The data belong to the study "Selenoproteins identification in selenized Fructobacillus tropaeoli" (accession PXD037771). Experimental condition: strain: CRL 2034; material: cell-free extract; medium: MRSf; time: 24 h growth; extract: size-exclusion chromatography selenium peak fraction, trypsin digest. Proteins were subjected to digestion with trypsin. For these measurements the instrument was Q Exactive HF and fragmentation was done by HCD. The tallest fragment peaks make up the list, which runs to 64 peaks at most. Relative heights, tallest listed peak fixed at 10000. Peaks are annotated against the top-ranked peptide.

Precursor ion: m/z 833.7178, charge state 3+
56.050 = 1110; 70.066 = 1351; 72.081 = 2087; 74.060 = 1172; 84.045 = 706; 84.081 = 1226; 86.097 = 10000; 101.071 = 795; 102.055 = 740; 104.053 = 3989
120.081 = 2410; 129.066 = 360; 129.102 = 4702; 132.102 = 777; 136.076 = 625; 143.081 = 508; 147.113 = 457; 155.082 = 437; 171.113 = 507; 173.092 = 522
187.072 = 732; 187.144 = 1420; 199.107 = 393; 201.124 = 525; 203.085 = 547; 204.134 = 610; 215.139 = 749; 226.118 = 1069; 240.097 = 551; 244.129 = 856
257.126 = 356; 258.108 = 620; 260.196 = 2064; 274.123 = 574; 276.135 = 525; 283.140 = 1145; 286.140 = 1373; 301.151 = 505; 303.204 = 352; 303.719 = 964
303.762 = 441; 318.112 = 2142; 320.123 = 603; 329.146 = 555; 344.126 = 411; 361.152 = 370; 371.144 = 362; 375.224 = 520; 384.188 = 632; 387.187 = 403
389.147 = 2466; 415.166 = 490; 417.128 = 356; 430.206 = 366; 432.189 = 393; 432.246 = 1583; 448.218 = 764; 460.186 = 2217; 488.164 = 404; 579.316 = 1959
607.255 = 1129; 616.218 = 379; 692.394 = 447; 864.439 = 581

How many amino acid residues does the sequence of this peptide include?
Residues: 24.

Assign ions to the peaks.
74.060 [immonium T] | 84.045 [immonium E-H2O] | 84.081 [immonium K-NH3] | 86.097 [immonium L/I] | 101.071 [immonium Q] | 102.055 [immonium E] | 104.053 [immonium M] | 120.081 [immonium F] | 129.066 [int GA] | 132.102 [y_1] | 143.081 [int AA] | 155.082 [int AT-H2O] | 171.113 [int LG] | 173.092 [int AT] | 187.072 [b_2] | 187.144 [int TL-CO] | 203.085 [int MA] | 215.139 [int TL] | 240.097 [int EGA-H2O] | 244.129 [int DK] | 257.126 [int QQ] | 258.108 [int EGA] | 260.196 [y_2] | 274.123 [int MAA] | 276.135 [int FQ] | 286.140 [int LGD] | 301.151 [int GDK] | 318.112 [b_3] | 320.123 [int FGD] | 329.146 [int EGAA] | 361.152 [a_4] | 375.224 [y_3] | 387.187 [int TLGD] | 389.147 [b_4] | 417.128 [int DDEG] | 432.189 [a_5] | 432.246 [y_4] | 448.218 [int FGDK] | 460.186 [b_5] | 488.164 [int QDDE] | 579.316 [y_5] | 607.255 [b_6] | 692.394 [y_6] | 864.439 [y_8]

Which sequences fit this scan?
ADMAAFQQDDEGAATLGDIFGDKL (very strong, 99%)

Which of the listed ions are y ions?
y1, y2, y3, y4, y5, y6 and y8.

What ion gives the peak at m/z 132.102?
Ion y_1 is the peak at m/z 132.102: the last residue (L), charge 1+.